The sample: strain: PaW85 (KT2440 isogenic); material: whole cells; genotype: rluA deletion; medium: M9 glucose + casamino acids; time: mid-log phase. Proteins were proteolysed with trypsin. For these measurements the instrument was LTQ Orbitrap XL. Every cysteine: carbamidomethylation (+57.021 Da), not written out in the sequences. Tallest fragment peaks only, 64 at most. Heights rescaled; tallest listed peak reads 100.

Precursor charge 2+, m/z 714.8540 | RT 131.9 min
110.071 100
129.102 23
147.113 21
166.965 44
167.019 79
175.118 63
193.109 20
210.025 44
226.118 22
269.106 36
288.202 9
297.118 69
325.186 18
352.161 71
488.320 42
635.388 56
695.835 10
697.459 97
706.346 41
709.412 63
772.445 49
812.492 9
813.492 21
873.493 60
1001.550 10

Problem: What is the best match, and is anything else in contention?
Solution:
1) [Gln->pyro-Glu]-QQGMQTHFTVLR - 99%

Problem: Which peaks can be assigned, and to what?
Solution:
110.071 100 immonium H
129.102 23 ?
147.113 21 ?
166.965 44 ?
167.019 79 ?
175.118 63 y1
193.109 20 ?
210.025 44 ?
226.118 22 ?
269.106 36 ?
288.202 9 y2
297.118 69 b3
325.186 18 ?
352.161 71 ?
488.320 42 y4
635.388 56 y5
695.835 10 ?
697.459 97 ?
706.346 41 p-NH3++
709.412 63 ?
772.445 49 y6
812.492 9 ?
813.492 21 ?
873.493 60 y7
1001.550 10 y8

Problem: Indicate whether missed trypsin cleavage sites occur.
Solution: Missed cleavages: none.

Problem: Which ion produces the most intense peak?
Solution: The ion at m/z 110.071 is immonium H, corresponding to the immonium ion of histidine.

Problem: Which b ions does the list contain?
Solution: b3.

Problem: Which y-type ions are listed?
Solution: y1, y2, y4, y5, y6, y7 and y8.